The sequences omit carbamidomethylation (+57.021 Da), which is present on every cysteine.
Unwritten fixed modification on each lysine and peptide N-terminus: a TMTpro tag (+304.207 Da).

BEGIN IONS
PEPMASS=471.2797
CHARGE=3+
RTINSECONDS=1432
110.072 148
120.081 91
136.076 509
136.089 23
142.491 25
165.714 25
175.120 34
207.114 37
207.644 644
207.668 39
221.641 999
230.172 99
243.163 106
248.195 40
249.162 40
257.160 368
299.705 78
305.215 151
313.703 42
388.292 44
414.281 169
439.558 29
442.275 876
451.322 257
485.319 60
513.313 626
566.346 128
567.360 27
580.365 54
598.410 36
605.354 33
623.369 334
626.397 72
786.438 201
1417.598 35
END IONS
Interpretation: HALYGDK
Reliability: near certain
Formula: C52[13C]14H104N12[15N]4O17 | Calculated mass: 1410.8116 Da | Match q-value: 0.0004 | Protein match: Regulation of nuclear pre-mRNA domain-containing protein 1A (Rprd1a, Q8VDS4) | Protein positions: 127-133 | Species: Mus musculus
Peak assignments: y1 451.322, y2 566.346, y3 623.369, y4 786.438, b1 442.275, b1^2 221.641, b2 513.313, b2^2 257.160, b3 626.397, b3^2 313.703, y3-18 605.354, a1 414.281, a2 485.319, imm. H 110.072, imm. Y 136.076, tag ion 305.215

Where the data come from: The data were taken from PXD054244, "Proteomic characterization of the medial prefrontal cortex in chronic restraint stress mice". The sample was taken from Mus musculus. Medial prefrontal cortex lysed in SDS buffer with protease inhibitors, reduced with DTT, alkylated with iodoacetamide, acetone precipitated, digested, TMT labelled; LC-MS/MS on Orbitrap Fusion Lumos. The sample: material: medial prefrontal cortex. Proteolytic enzyme: trypsin. The instrument in this experiment was Orbitrap Fusion Lumos.